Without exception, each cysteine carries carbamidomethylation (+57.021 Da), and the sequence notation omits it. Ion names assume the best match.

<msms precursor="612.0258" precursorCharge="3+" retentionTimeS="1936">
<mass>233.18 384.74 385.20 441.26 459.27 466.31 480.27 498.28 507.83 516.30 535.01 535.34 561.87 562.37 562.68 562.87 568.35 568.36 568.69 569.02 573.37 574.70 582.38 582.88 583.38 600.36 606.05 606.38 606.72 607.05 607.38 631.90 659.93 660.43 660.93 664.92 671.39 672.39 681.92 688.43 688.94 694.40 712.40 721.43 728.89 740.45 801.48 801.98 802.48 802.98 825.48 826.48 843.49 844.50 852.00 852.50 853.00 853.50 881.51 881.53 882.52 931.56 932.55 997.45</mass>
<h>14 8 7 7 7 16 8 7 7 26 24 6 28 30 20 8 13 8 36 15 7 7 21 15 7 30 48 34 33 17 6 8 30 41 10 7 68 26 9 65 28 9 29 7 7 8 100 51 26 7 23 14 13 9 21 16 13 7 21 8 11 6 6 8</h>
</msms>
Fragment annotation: y2 233.18, b8 2+ 384.74, y4 459.27, y5-H2O 498.28, y5 516.30, b16 3+ 535.01, b11 2+ 561.87, b17 3+ 568.69, y11-H2O 2+ 573.37, y11 2+ or b6-H2O 582.38, b6 600.36, prec-H2O 3+ 606.05, b13 2+ 659.93, b7 671.39, b7 iso1 672.39, b14 2+ 688.43, y7-H2O 694.40, y7 712.40, a8 740.45, b16 2+ 801.48, y8 825.48, y8 iso1 826.48, b17 2+ 852.00, b9 881.51
Sequence: KVLDSGAPIKIPVGPETL
Certainty: secure, 99%
Calculated monoisotopic mass: 1833.0612 Da | Explained intensity: 54% | Protein: ATP synthase F(1) complex subunit beta, mitochondrial (ATP5F1B, P06576) | Position in protein: 124-141 | Precursor neutral mass: 1833.056 Da

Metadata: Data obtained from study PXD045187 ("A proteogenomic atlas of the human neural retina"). The sample was sourced from Homo sapiens. Recorded for this sample: material: neural retina; clinical group: healthy (no visual impairment). Digestion protease: chymotrypsin. Mass spectrometer used: timsTOF Pro 2. Expect fragment mass errors of up to 0.5 m/z.